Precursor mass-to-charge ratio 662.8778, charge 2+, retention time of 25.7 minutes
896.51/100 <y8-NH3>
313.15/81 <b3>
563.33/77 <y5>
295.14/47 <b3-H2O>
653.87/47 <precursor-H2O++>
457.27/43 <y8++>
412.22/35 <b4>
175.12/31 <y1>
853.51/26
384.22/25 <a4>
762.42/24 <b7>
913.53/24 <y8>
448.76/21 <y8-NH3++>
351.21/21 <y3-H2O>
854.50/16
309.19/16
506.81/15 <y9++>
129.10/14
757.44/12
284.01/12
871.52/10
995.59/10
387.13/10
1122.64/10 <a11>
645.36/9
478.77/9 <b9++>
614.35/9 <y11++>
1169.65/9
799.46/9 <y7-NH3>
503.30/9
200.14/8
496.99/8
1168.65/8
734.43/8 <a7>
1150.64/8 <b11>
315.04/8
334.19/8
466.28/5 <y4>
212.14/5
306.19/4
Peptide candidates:
#1 PSQVPPRPPPPR: 99%
Mods: none | Calculated monoisotopic mass: 1323.7412 Da | Precursor error: -0.1 ppm | Bonds covered: 7 of 11 | Measured neutral mass: 1323.741 Da

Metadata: Source organism: Homo sapiens. The proteins underwent trypsin digestion. Fragmented using HCD.